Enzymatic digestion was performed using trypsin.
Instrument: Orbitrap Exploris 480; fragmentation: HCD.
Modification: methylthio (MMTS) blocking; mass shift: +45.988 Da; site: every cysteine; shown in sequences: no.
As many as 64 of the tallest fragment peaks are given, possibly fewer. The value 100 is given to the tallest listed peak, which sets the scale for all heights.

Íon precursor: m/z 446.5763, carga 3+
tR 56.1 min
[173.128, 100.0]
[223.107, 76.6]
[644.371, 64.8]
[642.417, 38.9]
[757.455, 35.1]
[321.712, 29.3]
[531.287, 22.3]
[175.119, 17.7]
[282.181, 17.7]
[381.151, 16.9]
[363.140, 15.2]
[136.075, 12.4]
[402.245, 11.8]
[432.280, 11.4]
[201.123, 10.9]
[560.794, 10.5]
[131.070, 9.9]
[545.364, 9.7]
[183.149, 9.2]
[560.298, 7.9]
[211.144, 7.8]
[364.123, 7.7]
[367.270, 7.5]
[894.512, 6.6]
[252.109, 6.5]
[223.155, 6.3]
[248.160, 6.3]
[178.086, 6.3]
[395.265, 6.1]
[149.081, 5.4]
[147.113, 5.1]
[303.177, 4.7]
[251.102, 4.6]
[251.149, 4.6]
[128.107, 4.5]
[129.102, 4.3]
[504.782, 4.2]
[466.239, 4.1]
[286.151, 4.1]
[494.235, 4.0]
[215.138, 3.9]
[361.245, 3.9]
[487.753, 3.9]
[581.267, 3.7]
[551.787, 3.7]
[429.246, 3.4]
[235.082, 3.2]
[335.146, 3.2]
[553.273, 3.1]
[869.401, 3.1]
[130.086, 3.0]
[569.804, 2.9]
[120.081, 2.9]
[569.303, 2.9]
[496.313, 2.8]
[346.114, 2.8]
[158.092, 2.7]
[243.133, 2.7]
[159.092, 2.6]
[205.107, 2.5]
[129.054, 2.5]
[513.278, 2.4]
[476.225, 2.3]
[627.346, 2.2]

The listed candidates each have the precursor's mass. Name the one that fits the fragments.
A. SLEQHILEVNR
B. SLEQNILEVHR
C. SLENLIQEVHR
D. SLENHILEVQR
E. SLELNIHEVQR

Answer: D
Matched b and y ions stand at 4 for A, 4 for B, 5 for C, 11 for D and 7 for E.

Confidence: 99%
What each peak is: 173.13 (a2+) | 644.37 (y5+) | 757.46 (y6+) | 531.29 (y4+) | 175.12 (y1+) | 381.15 (internal ENH) | 363.14 (internal ENH-H2O) | 402.25 (y3+) | 201.12 (b2+) | 560.79 (y9-NH3++) | 560.30 (y9-H2O++) | 894.51 (y7+) | 252.11 (internal NH) | 223.16 (internal HI-CO) | 303.18 (y2+) | 251.15 (internal HI) | 504.78 (y8++) | 286.15 (y2-NH3+) | 494.24 (internal LENH) | 215.14 (internal LE-CO) | 581.27 (b5+) | 553.27 (a5+) | 569.80 (y9++ 13C) | 569.30 (y9++) | 158.09 (y1-NH3+) | 243.13 (internal LE) | 513.28 (y4-H2O+) | 627.35 (y5-NH3+)